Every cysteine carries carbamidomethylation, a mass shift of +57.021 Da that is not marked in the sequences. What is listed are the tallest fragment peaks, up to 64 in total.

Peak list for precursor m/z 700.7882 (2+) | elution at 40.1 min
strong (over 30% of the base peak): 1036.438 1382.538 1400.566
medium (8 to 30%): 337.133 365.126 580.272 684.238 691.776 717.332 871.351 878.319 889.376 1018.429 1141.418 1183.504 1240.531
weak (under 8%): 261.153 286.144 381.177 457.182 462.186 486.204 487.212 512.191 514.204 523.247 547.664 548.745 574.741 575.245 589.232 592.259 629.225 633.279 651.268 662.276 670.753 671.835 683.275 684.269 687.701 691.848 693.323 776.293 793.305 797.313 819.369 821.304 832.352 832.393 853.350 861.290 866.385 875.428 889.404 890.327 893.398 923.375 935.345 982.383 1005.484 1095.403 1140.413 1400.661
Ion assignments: 261.15 = y2; 337.13 = a3; 365.13 = b3; 457.18 = internal FGDH; 512.19 = b4; 523.25 = y4; 580.27 = y5; 592.26 = y10++; 684.24 = b6; 691.78 = precursor-H2O++; 717.33 = y6; 793.31 = a7; 821.30 = b7; 832.35 = y7; 871.35 = y8-H2O; 878.32 = b8; 889.38 = y8; 1018.43 = y9-H2O; 1036.44 = y9; 1140.41 = b10; 1183.50 = y10; 1240.53 = y11; 1400.57 = precursor
Candidates:
  CGFFGDHGFDNK (confidence 99%)
Modified residues: only the fixed ones; Cleavages seen: 9 of 11

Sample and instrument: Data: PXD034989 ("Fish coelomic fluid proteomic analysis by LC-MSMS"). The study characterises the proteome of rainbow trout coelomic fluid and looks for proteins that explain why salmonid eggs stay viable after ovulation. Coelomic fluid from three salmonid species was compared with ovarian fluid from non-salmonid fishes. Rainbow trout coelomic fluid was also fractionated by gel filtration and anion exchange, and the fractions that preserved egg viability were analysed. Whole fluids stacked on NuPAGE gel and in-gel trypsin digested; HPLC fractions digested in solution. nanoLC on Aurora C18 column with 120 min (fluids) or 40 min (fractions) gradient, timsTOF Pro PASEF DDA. Protease: trypsin. The spectra were recorded on timsTOF Pro.